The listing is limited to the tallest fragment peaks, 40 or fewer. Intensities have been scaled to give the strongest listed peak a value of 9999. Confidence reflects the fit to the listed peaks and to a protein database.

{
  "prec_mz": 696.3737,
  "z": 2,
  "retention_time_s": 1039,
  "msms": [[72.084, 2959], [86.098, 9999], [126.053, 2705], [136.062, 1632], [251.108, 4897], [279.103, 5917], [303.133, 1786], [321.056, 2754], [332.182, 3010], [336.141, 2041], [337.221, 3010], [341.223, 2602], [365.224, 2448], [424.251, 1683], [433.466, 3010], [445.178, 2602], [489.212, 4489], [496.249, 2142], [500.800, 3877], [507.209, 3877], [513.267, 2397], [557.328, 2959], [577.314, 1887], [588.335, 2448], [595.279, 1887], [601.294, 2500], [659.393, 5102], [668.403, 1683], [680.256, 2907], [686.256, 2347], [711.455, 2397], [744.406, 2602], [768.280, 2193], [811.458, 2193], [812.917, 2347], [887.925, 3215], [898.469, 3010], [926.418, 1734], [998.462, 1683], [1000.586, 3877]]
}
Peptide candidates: {"DYIDILATPSRK": "70%"}
Labelled peaks:
| m/z | ion |
|---|---|
| 86.098 | imm(L/I) |
| 279.103 | b2 |
| 659.393 | y6 |
| 251.108 | a2 |
| 489.212 | b4-H2O |
| 500.800 | y9++ |
| 507.209 | b4 |
| 1000.586 | y9 |
| 557.328 | y10++ |
| 588.335 | y5 |

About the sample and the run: organism=Apis mellifera. Proteolysis: trypsin.